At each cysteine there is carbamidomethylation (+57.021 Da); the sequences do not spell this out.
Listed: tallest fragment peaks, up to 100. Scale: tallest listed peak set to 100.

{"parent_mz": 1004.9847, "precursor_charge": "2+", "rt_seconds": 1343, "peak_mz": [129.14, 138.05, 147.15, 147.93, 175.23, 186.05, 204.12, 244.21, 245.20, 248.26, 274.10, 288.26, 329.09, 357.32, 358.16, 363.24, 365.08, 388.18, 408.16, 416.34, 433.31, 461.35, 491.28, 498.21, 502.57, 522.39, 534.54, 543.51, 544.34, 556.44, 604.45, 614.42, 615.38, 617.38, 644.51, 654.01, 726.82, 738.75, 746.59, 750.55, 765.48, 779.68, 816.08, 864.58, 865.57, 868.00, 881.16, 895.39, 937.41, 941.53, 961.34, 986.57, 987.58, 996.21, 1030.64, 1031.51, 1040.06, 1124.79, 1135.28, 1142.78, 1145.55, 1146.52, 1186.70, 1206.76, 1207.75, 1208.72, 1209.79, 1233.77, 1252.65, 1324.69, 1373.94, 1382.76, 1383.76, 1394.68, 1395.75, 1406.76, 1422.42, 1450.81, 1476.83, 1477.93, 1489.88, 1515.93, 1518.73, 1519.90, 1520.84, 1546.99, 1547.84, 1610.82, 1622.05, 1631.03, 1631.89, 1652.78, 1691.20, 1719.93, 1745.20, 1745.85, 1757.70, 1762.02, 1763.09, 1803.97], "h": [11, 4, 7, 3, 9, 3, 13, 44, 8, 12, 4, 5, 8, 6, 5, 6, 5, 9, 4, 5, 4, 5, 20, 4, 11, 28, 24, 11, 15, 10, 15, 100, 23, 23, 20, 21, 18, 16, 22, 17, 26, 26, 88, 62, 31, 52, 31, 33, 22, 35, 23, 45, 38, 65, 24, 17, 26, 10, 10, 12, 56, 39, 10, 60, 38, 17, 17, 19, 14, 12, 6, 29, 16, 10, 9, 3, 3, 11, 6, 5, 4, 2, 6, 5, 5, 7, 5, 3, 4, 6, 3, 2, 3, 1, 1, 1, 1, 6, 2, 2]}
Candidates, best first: {"SKGDNDLHYDPYIKDTK": "99%"}
Modifications: none
Formula: C88H133N23O31
Precursor error: +0.5 ppm
Explained intensity: 27%
Bonds covered: 11 of 16
Species: Arabidopsis thaliana
Order not fixed by the main ion series: S1-D4, L7-H8, P11-Y12
Fragment matches: 129.14 -> y1-H2O; 147.15 -> y1; 248.26 -> y2; 363.24 -> y3; 388.18 -> b4; 491.28 -> y4; 502.57 -> b5; 604.45 -> y5; 617.38 -> b6; 750.55 -> y6-NH3; 864.58 -> y7; 865.57 -> y7 13C; 996.21 -> p-H2O²⁺; 1030.64 -> b9; 1031.51 -> b9 13C; 1142.78 -> y9; 1145.55 -> b10; 1146.52 -> b10 13C; 1489.88 -> y12-H2O; 1518.73 -> b13; 1519.90 -> b13 13C; 1622.05 -> y13; 1719.93 -> y14-NH3; 1762.02 -> b15; 1763.09 -> b15 13C

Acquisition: The sample was taken from Arabidopsis thaliana. Affinity purification-mass spectrometry was used to identify proteins interacting with the Arabidopsis histone H3K4 methyltransferase SDG2 and the COMPASS-like subunit S2Lb. Immunoprecipitates from myc-SDG2 and S2Lb-GFP expressing seedlings were compared with wild-type seedling controls across biological replicates. Recorded for this sample: material: seedlings; time: 10 days old. Proteolytic enzyme: trypsin. The instrument was Orbitrap Fusion. Fragment m/z values are accurate only to about 0.5.